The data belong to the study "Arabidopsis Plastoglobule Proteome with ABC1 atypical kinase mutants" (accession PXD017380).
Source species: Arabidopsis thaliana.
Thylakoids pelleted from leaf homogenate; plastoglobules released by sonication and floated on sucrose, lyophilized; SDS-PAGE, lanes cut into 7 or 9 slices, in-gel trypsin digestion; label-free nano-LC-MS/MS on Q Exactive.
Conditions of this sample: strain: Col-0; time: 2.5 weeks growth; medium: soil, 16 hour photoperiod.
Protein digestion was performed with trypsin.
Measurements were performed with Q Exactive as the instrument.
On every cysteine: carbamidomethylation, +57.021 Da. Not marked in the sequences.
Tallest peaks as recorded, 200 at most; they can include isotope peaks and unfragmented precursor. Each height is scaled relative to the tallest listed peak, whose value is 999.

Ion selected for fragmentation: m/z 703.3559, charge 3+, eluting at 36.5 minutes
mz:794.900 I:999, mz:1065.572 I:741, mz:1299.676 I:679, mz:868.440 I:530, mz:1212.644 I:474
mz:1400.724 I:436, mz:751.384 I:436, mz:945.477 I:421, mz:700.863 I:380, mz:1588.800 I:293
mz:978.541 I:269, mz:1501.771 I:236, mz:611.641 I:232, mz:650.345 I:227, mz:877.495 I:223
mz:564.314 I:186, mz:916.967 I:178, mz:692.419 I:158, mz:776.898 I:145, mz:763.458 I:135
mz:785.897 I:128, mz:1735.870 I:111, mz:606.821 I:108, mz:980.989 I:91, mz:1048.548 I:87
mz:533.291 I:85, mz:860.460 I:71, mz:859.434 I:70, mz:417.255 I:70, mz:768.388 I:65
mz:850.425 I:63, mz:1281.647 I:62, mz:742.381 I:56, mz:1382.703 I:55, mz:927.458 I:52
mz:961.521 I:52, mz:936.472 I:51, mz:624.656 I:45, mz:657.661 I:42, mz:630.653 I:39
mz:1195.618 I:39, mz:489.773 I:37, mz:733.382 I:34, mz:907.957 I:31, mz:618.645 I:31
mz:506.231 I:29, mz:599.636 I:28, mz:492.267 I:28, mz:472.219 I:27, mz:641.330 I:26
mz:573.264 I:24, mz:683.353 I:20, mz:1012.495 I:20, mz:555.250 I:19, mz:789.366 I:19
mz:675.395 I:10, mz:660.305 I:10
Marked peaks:
y4 564.314
y5 +K 692.419
y6 +A 763.458
y7 +N 877.495
y8 +T 978.541
y8^2 489.773
y9 +S 1065.572
y9^2 533.291
y10 +F 1212.644
y10^2 606.821
y11 +S 1299.676
y11^2 650.345
y12 +T 1400.724
y12^2 700.863
y13 +T 1501.771
y13^2 751.384
y14 +S 1588.800
y14^2 794.900
y15 +F 1735.870
y15^2 868.440
y16^2 +P 916.967
y17^2 +G 945.477
y17^3 630.653
y18^2 +A 980.989
y7-NH3 860.460
y8-NH3 961.521
y9-NH3 1048.548
y10-NH3 1195.618
y11-H2O^2 641.330
y12-H2O 1382.703
y13-H2O^2 742.381
y14-H2O^2 785.897
y15-H2O^2 859.434
y16-H2O^2 907.957
y17-H2O^2 936.472
Likeliest peptide: FAGPFSTTSFSTNAKFEIR [0.99]
Formula: C97H142N24O29; Monoisotopic mass: 2107.0375 Da; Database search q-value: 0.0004; Measured neutral mass: 2107.046 Da